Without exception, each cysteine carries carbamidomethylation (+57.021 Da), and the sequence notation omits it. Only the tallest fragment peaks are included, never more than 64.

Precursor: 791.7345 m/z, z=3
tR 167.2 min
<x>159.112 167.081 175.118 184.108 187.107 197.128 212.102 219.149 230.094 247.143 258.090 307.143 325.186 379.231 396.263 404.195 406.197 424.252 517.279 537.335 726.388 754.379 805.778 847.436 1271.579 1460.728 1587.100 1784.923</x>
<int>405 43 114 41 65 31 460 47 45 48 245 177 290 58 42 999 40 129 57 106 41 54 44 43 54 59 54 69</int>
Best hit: SVPNLVILEHDAYQNYIPCK
Chance of being right: 0.90
Modified residues: only the fixed ones; Molecular formula: C107H165N27O32S; Bond coverage: 7 of 19; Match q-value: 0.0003; Protein match: Spore protein YkvP/CgeB glycosyl transferase-like domain-containing protein (PA5001, Q9HUG4); Measured neutral mass: 2372.182 Da; Stretches of unproven order: S1-V2, P3-H10, D11-Y13, Q14-N15, C19-K20
Fragment matches:
159.11 a2
184.11 internal PN-CO
187.11 b2
197.13 internal VP
212.10 internal PN
230.09 internal PC-CO
258.09 internal PC
307.14 y2
325.19 internal PNL
404.20 y3
424.25 internal VPNL
517.28 y4
537.34 internal PNLVI
726.39 b13++
847.44 b15++
1271.58 y10

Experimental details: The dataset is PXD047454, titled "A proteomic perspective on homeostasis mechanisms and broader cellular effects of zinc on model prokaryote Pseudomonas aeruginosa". Organism(s): Pseudomonas aeruginosa PAO1. Recorded for this sample: material: cells; medium: M9 minimal medium; time: 16 h (mid-log phase). The digesting enzyme was trypsin. Run on Q Exactive.